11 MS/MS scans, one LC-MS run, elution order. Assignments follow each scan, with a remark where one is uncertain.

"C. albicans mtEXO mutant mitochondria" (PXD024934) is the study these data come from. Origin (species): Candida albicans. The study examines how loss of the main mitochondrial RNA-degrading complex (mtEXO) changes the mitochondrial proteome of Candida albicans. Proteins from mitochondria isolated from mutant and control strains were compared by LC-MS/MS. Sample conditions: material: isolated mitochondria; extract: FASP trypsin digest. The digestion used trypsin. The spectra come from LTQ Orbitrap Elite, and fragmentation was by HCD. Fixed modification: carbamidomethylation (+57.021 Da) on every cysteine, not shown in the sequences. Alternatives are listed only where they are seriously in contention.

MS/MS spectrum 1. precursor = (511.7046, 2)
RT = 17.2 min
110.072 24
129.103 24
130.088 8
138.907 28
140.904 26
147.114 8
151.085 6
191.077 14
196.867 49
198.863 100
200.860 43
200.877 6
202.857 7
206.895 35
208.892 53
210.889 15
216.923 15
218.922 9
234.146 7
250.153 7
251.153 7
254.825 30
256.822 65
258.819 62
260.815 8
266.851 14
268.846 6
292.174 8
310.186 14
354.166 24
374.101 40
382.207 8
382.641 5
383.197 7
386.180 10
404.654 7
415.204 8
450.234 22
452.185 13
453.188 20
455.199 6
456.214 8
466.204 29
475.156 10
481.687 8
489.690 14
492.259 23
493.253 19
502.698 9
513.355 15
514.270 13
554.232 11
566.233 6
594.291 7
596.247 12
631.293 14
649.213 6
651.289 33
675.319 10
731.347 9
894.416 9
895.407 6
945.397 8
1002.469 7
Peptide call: no reliable match

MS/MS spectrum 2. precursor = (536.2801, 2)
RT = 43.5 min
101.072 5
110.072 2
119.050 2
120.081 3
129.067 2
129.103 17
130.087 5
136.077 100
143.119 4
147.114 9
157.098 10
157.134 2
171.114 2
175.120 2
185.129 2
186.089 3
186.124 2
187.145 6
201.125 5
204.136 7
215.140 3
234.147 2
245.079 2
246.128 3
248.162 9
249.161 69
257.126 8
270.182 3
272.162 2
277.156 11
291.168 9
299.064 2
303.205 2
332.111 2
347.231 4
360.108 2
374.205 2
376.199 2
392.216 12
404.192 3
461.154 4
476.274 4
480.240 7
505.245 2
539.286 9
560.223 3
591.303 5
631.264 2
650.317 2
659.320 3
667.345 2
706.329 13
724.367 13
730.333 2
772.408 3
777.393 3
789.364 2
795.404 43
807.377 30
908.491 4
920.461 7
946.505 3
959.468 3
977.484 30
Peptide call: YLANYAAGTK
Chance of being right: 80%
Other possibilities: none found
Identified fragments: immonium Y 136.077; a2 249.161; y8 795.404; b8-17 807.377; y1-18 129.103; y7 724.367; b2 277.156; y2 248.162; y1 147.114; y1-17 130.087; int. AG-28 101.072; y9 908.491; y8-18 777.393; int. AN 186.089; int. AG 129.067; int. LA 185.129; int. LA-28 157.134

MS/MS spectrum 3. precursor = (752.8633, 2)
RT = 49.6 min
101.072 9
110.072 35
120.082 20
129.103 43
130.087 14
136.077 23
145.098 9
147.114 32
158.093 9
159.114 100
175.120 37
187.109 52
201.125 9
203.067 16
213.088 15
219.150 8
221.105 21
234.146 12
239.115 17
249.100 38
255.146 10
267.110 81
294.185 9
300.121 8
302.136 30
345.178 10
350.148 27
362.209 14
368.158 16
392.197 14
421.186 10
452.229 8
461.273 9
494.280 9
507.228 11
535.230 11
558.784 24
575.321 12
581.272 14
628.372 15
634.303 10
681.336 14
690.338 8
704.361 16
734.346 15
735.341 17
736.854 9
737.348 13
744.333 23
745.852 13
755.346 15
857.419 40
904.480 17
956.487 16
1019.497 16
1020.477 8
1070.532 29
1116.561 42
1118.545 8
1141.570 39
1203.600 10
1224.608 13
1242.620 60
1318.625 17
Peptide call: none found

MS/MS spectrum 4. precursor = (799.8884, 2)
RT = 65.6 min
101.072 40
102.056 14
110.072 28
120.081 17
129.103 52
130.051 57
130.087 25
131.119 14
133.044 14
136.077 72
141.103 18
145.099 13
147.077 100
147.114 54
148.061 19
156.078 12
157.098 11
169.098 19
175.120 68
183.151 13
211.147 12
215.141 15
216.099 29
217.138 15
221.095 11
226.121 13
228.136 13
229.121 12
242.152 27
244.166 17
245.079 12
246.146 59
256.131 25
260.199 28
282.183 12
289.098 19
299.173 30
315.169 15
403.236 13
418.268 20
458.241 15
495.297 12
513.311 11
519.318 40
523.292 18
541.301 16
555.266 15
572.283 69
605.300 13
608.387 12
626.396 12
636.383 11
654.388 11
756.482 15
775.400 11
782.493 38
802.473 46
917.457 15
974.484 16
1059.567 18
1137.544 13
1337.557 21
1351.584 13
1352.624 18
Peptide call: no peptide assigned

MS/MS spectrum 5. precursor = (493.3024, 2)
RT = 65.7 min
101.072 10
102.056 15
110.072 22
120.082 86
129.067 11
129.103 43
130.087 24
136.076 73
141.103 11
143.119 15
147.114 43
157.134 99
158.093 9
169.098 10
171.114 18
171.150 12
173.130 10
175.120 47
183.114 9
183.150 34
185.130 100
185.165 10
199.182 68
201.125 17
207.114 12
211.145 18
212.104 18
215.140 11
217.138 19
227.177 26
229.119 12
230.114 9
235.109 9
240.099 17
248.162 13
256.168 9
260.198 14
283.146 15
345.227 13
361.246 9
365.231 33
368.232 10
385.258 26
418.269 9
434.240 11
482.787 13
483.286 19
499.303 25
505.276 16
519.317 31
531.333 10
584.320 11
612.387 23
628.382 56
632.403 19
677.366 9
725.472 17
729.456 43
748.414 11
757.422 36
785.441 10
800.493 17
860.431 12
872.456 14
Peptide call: unknown
Several fragments fit a peptide of similar m/z: ALAPITGTLK (2+, m/z 492.81): y1 147.114; b2 185.130; b3 256.168; y2 260.198; y3 361.246; y4 418.269; y5 519.317; y6 632.403; y7 729.456; y8 800.493

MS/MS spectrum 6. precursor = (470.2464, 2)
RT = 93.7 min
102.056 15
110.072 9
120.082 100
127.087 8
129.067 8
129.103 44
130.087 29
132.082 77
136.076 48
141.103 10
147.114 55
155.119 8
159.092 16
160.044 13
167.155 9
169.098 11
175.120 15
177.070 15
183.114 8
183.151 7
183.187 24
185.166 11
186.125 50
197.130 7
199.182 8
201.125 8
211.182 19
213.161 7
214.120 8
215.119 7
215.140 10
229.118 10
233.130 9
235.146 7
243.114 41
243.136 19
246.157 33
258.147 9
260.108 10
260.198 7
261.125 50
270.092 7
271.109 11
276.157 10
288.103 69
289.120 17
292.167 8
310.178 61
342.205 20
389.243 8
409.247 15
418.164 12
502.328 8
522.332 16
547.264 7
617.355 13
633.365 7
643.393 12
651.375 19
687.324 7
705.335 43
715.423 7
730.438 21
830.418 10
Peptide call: not identified

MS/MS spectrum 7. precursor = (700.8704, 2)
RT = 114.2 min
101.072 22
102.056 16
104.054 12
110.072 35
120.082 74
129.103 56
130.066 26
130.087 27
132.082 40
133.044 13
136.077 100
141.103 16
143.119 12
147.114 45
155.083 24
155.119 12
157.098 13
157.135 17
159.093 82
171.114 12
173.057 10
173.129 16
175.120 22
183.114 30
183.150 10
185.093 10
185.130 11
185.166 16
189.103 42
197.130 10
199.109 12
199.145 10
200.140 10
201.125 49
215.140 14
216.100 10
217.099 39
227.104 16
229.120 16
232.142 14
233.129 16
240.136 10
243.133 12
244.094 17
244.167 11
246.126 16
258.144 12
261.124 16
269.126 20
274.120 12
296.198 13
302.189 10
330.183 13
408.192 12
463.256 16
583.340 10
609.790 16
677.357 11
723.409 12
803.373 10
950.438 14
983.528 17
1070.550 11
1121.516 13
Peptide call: not identified

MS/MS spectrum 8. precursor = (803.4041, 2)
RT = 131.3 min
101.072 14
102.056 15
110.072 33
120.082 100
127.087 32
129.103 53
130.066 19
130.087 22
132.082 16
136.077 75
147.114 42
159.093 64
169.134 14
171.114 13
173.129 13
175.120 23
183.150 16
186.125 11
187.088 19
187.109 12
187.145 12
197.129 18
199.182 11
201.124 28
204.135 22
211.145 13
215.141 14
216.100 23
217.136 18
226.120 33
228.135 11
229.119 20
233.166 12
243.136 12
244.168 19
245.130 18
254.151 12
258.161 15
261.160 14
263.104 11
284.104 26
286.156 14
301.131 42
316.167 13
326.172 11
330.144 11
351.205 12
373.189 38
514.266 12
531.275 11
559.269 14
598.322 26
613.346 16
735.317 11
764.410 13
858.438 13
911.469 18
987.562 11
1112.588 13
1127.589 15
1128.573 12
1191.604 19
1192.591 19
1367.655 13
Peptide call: no reliable match

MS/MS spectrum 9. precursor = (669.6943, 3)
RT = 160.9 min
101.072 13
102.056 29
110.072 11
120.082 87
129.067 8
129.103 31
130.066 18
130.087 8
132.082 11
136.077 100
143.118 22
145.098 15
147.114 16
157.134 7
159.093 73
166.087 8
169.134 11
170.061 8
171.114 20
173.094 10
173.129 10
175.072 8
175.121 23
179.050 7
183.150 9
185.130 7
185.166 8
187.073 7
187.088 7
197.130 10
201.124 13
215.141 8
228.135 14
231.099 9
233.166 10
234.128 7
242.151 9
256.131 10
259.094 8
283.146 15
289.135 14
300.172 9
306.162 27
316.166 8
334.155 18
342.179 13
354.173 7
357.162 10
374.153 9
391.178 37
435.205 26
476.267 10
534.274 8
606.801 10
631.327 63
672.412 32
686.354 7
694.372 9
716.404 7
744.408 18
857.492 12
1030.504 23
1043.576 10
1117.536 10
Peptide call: not identified

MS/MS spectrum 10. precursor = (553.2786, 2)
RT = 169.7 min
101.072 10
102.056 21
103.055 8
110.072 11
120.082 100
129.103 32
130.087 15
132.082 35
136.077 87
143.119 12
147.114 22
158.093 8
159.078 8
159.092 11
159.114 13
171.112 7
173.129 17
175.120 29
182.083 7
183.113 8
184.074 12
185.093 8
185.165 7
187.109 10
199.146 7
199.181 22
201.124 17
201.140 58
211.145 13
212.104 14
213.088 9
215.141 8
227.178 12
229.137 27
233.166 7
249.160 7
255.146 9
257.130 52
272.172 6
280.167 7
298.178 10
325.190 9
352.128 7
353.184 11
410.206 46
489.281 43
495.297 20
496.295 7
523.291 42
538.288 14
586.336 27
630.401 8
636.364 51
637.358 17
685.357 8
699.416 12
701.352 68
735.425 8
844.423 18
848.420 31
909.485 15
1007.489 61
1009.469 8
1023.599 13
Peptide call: not identified

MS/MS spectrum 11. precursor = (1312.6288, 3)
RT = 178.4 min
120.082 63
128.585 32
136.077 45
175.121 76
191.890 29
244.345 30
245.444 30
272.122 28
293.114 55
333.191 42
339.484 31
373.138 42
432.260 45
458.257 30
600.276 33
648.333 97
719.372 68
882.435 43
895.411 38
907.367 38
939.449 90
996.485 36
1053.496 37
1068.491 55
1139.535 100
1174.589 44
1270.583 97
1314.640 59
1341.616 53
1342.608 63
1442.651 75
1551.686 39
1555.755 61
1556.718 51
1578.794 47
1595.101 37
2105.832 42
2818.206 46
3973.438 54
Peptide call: YELENEEITSDVAQFSLANNLLTAMAEGYASEVSAR
Chance of being right: 90%
Other possibilities: none found
Monoisotopic mass: 3934.8419 Da; Precursor error: +5.8 ppm
Identified fragments: y11 1139.535; y12 1270.583; y6 648.333; y9 939.449; y1 175.121; y14 1442.651; y7 719.372; y13 M+1 1342.608; immonium F 120.082; y15 1555.755; b2 293.114; y10 1068.491; y13 1341.616; immonium Y 136.077; y4 432.260; y8 882.435; int. ENE 373.138; y3 333.191; b7 907.367